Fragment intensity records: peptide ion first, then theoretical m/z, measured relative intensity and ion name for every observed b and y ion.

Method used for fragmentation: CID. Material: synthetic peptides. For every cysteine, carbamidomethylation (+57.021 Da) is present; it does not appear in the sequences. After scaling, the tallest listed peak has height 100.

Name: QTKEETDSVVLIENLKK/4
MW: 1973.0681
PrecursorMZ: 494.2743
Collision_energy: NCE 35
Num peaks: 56
147.113 5 y1
168.116 1 y4+++
179.608 1 b3++
211.131 1 y5+++
230.114 1 b2
244.129 4 b4++
251.671 11 y4++
275.208 5 y2
286.520 7 y7+++
316.192 6 y5++
319.543 11 y8+++
352.566 3 y9+++
358.208 2 b3
359.174 4 b6++
372.734 50 y6++
381.576 16 y10+++
388.292 7 y3
416.688 4 b7++
419.919 6 y11+++
429.276 81 y7++
453.601 10 y12+++
460.204 6 b8++
478.811 100 y8++
487.251 9 b4
496.615 1 y13+++
502.335 24 y4
509.738 7 b9++
528.345 34 y9++
539.630 2 y14+++
559.272 9 b10++
571.861 56 y10++
582.328 23 y15+++
609.995 24 b16+++
616.010 30 y16+++
616.294 30 b5
629.374 73 y11++
631.377 76 y5
672.356 3 b12++
679.898 35 y12++
717.341 3 b6
736.878 3 b13++
744.419 58 y13++
744.461 58 y6
808.941 3 y14++
832.368 6 b7
850.441 2 b15++
857.545 24 y7
914.489 1 b16++
919.400 1 b8
923.512 1 y16++
956.614 2 y8
1018.469 1 b9
1055.682 1 y9
1117.537 1 b10
1230.621 1 b11
1343.705 1 b12

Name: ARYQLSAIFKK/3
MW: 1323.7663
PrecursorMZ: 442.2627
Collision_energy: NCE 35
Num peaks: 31
138.108 1 y2++
147.113 7 y1
196.108 1 b3++
211.642 6 y3++
228.146 4 b2
260.137 13 b4++
268.184 23 y4++
275.208 8 y2
303.702 26 y5++
316.679 17 b5++
347.218 44 y6++
360.195 33 b6++
391.209 5 b3
395.714 23 b7++
422.276 81 y3
452.256 10 b8++
519.267 83 b4
525.790 1 b9++
535.360 83 y4
549.321 28 y9++
589.838 9 b10++
606.397 100 y5
627.372 1 y10++
632.352 49 b5
693.429 80 y6
719.383 17 b6
790.421 32 b7
806.513 7 y7
903.505 6 b8
934.572 1 y8
1050.573 6 b9

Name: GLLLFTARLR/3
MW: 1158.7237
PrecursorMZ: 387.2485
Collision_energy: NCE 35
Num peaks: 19
171.113 8 b2
175.119 1 y1
258.174 1 y4++
284.197 6 b3
288.203 1 y2
308.698 5 y5++
382.232 10 y6++
397.281 2 b4
436.771 1 b8++
438.774 30 y7++
444.304 1 y3
495.316 100 y8++
515.341 1 y4
544.349 1 b5
551.858 1 y9++
616.389 1 y5
645.397 1 b6
716.434 1 b7
872.535 1 b8

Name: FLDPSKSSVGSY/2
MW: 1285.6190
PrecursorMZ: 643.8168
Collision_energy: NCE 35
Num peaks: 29
182.081 2 y1
261.160 26 b2
269.113 7 y2
326.135 10 y3
364.185 1 y7++
376.187 58 b3
388.203 1 b7++
425.203 4 y4
456.227 10 y9++
473.239 1 b4
481.253 1 b9++
509.764 1 b10++
512.235 3 y5
513.741 36 y10++
553.280 24 b11++
560.271 2 b5
570.283 2 y11++
599.267 5 y6
688.366 5 b6
727.362 2 y7
775.398 3 b7
814.394 4 y8
862.430 5 b8
911.447 100 y9
961.499 32 b9
1018.520 10 b10
1026.474 72 y10
1105.552 12 b11
1139.558 1 y11

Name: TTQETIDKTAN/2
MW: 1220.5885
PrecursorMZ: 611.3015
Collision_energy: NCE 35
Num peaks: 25
203.103 2 b2
204.098 5 y2
305.146 5 y3
331.161 2 b3
331.179 2 y6++
381.703 1 y7++
433.241 13 y4
446.225 1 y8++
459.232 2 b8++
460.204 14 b4
509.756 6 b9++
510.254 57 y9++
545.275 28 b10++
548.267 48 y5
561.251 17 b5
661.352 30 y6
674.336 14 b6
762.399 32 y7
789.362 11 b7
891.442 23 y8
917.457 12 b8
1018.505 25 b9
1019.500 21 y9
1089.542 100 b10
1120.548 1 y10